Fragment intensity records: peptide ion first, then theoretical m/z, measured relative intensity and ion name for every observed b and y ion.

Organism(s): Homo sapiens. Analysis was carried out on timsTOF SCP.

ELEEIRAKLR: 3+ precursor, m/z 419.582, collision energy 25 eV
mz[288.203]=0.557 y2+
mz[322.222]=0.800 y5++
mz[378.764]=0.783 y6++
mz[416.298]=0.530 y3+
mz[443.285]=0.661 y7++
mz[487.335]=0.461 y4+
mz[507.806]=1.000 y8++
mz[541.814]=0.417 b9++
mz[564.348]=0.383 y9++

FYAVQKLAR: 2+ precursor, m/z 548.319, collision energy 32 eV
mz[246.156]=0.351 y2+
mz[311.139]=0.482 b2+
mz[359.240]=0.738 y3+
mz[382.176]=0.183 b3+
mz[481.245]=0.278 b4+
mz[487.335]=0.544 y4+
mz[609.303]=0.361 b5+
mz[615.394]=0.686 y5+
mz[714.462]=0.387 y6+
mz[785.499]=1.000 y7+
mz[948.562]=0.230 y8+

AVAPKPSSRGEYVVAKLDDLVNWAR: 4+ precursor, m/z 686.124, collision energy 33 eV
mz[432.235]=0.240 y3+
mz[437.233]=0.990 y7++
mz[494.746]=0.917 y8++
mz[546.278]=1.000 y4+
mz[551.288]=0.927 y9++
mz[615.336]=0.625 y10++
mz[622.325]=0.438 b12++
mz[645.347]=0.458 y5+
mz[650.854]=0.719 y11++
mz[671.859]=0.562 b13++
mz[700.388]=0.490 y12++
mz[721.394]=0.438 b14++
mz[749.922]=0.552 y13++
mz[756.912]=0.938 b15++
mz[758.431]=0.667 y6+
mz[873.458]=0.802 y7+
mz[924.486]=0.385 y16++
mz[988.485]=0.406 y8+
mz[1002.537]=0.115 y17++
mz[1101.569]=0.094 y9+

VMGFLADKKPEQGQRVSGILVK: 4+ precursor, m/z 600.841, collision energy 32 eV
mz[288.138]=0.533 b3+
mz[359.265]=0.636 y3+
mz[435.206]=1.000 b4+
mz[544.302]=0.626 b10++
mz[592.859]=0.701 y11++
mz[657.380]=0.580 y12++
mz[701.363]=0.290 b13++
mz[705.907]=0.206 y13++
mz[734.354]=0.617 b7+
mz[769.954]=0.636 y14++
mz[834.002]=0.523 y15++
mz[891.515]=0.486 y16++
mz[927.034]=0.262 y17++

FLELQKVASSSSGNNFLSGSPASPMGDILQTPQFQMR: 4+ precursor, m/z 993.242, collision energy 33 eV
mz[261.160]=0.523 b2+
mz[306.159]=0.495 y2+
mz[355.176]=0.402 y5++
mz[390.202]=0.514 b3+
mz[403.703]=0.701 y6++
mz[434.218]=0.383 y3+
mz[454.226]=0.365 y7++
mz[503.286]=0.448 b4+
mz[518.256]=0.093 y8++
mz[574.798]=0.691 y9++
mz[581.286]=0.542 y4+
mz[631.340]=0.365 y10++
mz[631.345]=0.196 b5+
mz[667.851]=0.514 b13++
mz[688.853]=0.084 y11++
mz[709.345]=0.477 y5+
mz[759.440]=0.626 b6+
mz[781.894]=0.542 b15++
mz[806.398]=0.673 y6+
mz[831.411]=0.234 y14++
mz[855.428]=0.551 b16++
mz[858.508]=0.206 b7+
mz[907.445]=1.000 y7+
mz[911.970]=0.598 b17++
mz[929.545]=0.290 b8+
mz[955.486]=0.215 b18++
mz[958.971]=0.570 y17++
mz[1027.513]=0.523 b20++
mz[1030.998]=0.458 y19++
mz[1035.504]=0.187 y8+
mz[1103.609]=0.299 b10+
mz[1131.056]=0.607 y21++
mz[1148.588]=0.084 y9+

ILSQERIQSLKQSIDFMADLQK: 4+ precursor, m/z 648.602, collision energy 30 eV
mz[314.207]=0.818 b3+
mz[388.255]=0.505 y3+
mz[503.282]=0.707 y4+
mz[574.320]=0.404 y5+
mz[705.360]=0.091 y6+
mz[727.410]=1.000 b6+
mz[852.428]=0.525 y7+
mz[870.486]=0.556 b15++
mz[967.455]=0.192 y8+
mz[1055.584]=0.091 b9+
mz[1168.668]=0.626 b10+
mz[1295.630]=0.424 y11+

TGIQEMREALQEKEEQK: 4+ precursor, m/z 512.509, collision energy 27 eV
mz[275.171]=0.295 y2+
mz[404.214]=0.684 y3+
mz[459.730]=0.716 y7++
mz[508.745]=1.000 b9++
mz[516.272]=0.221 y8++
mz[529.262]=0.211 b5+
mz[533.257]=0.537 y4+
mz[565.287]=0.642 b10++
mz[629.316]=0.263 b11++
mz[661.352]=0.368 y5+
mz[694.362]=0.589 y11++
mz[759.883]=0.579 y12++
mz[790.394]=0.295 y6+
mz[816.403]=0.779 b7+
mz[824.404]=0.400 y13++
mz[888.433]=0.568 y14++
mz[918.453]=0.526 y7+
mz[973.486]=0.095 y16++
mz[1031.537]=0.642 y8+

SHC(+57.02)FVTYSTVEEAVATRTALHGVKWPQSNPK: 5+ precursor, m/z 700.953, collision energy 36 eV
mz[225.098]=0.186 b2+
mz[244.166]=0.457 y2+
mz[366.660]=0.907 b6++
mz[385.129]=0.853 b3+
mz[445.241]=0.450 y4+
mz[532.197]=0.744 b4+
mz[570.812]=0.364 y10++
mz[573.299]=0.326 y5+
mz[631.266]=0.814 b5+
mz[639.341]=0.768 y11++
mz[656.287]=0.279 b11++
mz[670.352]=1.000 y6+
mz[731.402]=0.388 y13++
mz[732.313]=0.775 b6+
mz[856.431]=0.163 y7+
mz[859.976]=0.078 y15++
mz[895.377]=0.403 b7+
mz[910.500]=0.349 y16++
mz[982.409]=0.171 b8+
mz[984.526]=0.341 y8+
mz[1095.593]=0.426 y20++
mz[1182.525]=0.178 b10+

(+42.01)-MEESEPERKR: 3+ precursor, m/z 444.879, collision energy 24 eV
mz[343.209]=0.333 y5++
mz[407.730]=0.611 y6++
mz[451.246]=0.778 y7++
mz[515.767]=0.438 y8++
mz[580.289]=0.931 y9++
mz[685.410]=1.000 y5+
mz[814.453]=0.326 y6+

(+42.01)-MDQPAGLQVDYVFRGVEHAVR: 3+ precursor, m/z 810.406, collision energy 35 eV
mz[289.085]=0.622 b2+
mz[345.224]=0.536 y3+
mz[417.144]=0.433 b3+
mz[462.262]=0.788 y8++
mz[482.283]=0.480 y4+
mz[514.197]=0.173 b4+
mz[535.796]=0.378 y9++
mz[585.234]=0.630 b5+
mz[585.331]=0.331 y10++
mz[642.255]=0.291 b6+
mz[666.862]=0.189 y11++
mz[724.376]=0.842 y12++
mz[755.339]=0.433 b7+
mz[767.416]=0.197 y7+
mz[773.910]=0.567 y13++
mz[837.939]=1.000 y14++
mz[894.481]=0.378 y15++
mz[922.992]=0.173 y16++
mz[923.517]=0.354 y8+
mz[958.510]=0.536 y17++
mz[1007.037]=0.788 y18++
mz[1128.580]=0.606 y20++
mz[1260.557]=0.071 b11+